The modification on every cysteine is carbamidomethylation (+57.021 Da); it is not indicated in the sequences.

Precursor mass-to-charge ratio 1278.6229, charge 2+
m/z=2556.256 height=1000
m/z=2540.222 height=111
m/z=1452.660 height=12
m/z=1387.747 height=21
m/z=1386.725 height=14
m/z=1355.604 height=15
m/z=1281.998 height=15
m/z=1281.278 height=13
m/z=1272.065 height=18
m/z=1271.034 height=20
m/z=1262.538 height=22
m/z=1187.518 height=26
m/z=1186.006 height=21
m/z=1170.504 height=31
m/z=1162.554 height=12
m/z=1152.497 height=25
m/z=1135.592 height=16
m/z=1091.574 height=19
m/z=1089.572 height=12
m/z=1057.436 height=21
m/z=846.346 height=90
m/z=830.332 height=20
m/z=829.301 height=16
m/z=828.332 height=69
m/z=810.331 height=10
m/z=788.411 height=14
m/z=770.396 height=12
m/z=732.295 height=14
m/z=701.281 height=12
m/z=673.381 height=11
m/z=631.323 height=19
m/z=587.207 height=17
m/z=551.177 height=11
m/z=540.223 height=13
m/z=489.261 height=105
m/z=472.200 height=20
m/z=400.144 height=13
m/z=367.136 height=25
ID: LEDAESSNPNLPSLLSTDALPSASK
ID confidence: probable, 90%
Close rivals: nothing close
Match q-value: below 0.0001; Observed mass: 2555.231 Da
Peaks accounted for:
m/z=2556.256 height=1000 label=p
m/z=2540.222 height=111 label=unassigned
m/z=1452.660 height=12 label=unassigned
m/z=1387.747 height=21 label=unassigned
m/z=1386.725 height=14 label=y14
m/z=1355.604 height=15 label=unassigned
m/z=1281.998 height=15 label=unassigned
m/z=1281.278 height=13 label=unassigned
m/z=1272.065 height=18 label=unassigned
m/z=1271.034 height=20 label=unassigned
m/z=1262.538 height=22 label=unassigned
m/z=1187.518 height=26 label=unassigned
m/z=1186.006 height=21 label=unassigned
m/z=1170.504 height=31 label=b11
m/z=1162.554 height=12 label=unassigned
m/z=1152.497 height=25 label=b11-18
m/z=1135.592 height=16 label=unassigned
m/z=1091.574 height=19 label=unassigned
m/z=1089.572 height=12 label=y11
m/z=1057.436 height=21 label=b10
m/z=846.346 height=90 label=b8
m/z=830.332 height=20 label=unassigned
m/z=829.301 height=16 label=b8-17
m/z=828.332 height=69 label=b8-18
m/z=810.331 height=10 label=unassigned
m/z=788.411 height=14 label=y8
m/z=770.396 height=12 label=y8-18
m/z=732.295 height=14 label=b7
m/z=701.281 height=12 label=unassigned
m/z=673.381 height=11 label=y7
m/z=631.323 height=19 label=unassigned
m/z=587.207 height=17 label=unassigned
m/z=551.177 height=11 label=unassigned
m/z=540.223 height=13 label=b5-18
m/z=489.261 height=105 label=y5
m/z=472.200 height=20 label=unassigned
m/z=400.144 height=13 label=unassigned
m/z=367.136 height=25 label=unassigned

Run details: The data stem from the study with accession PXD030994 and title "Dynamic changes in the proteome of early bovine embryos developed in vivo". Biological source: Bos taurus. Embryo pools lysed, reduced, alkylated and Trypsin/LysC digested with PreOmics iST kit; one embryo-equivalent (~300 ng) on Aurora C18 nanoLC column, 120 min gradient, timsTOF Pro DDA-PASEF; spectral counting quantification. Conditions of this sample: strain: Holstein (donor dams); material: pooled embryos; setting: developed in vivo; time: blastocyst. Proteins were cut into peptides with trypsin. MS/MS acquired on timsTOF Pro.